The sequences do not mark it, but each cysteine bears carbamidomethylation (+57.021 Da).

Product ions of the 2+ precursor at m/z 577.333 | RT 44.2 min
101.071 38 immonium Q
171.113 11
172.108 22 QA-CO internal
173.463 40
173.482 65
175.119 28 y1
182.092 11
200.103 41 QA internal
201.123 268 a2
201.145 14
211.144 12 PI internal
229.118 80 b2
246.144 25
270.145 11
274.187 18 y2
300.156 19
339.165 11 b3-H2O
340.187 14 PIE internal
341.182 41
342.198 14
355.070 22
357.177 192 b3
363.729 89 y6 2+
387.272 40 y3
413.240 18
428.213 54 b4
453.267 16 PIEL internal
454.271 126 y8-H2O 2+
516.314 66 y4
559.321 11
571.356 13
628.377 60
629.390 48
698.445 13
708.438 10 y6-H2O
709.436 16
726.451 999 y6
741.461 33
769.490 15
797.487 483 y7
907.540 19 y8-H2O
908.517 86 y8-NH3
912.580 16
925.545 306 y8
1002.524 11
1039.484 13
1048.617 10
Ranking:
- DIQAPIELVR 99%
Share of listed intensity explained: 85% | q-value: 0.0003 | From protein: pyridoxal 5'-phosphate synthase (glutamine hydrolyzing) (snz1, B6JV77) | Taxon: Schizosaccharomyces japonicus | Measured neutral mass: 1152.651 Da | Order taken from the database: D1-I2, P5-I6

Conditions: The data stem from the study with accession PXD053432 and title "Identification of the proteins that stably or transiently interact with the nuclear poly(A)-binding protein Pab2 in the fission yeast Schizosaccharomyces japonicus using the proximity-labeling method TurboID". The sample comes from Schizosaccharomyces japonicus. The study asks which proteins stably or transiently associate with the nuclear poly(A)-binding protein Pab2 in fission yeast Schizosaccharomyces japonicus, as part of work on Pab2's role in centromeric heterochromatin. Biotinylated proteins from a strain expressing Pab2-TurboID were compared with those from the untagged parental strain. Cells lysed in RIPA buffer; biotinylated proteins captured on streptavidin beads, trypsin-digested, desalted on SOLAµ plates; label-free nanoLC-MS/MS (Easy-nLC 1200, 60-min C18 gradient) on Orbitrap Fusion; MaxQuant search. Conditions of this sample: material: vegetative cells; genotype: Pab2-TurboID fusion; treatment: bait: Pab2-TurboID proximity labeling; extract: streptavidin enrichment of biotinylated proteins. Proteolysis was carried out with trypsin. Acquired on Orbitrap Fusion with HCD.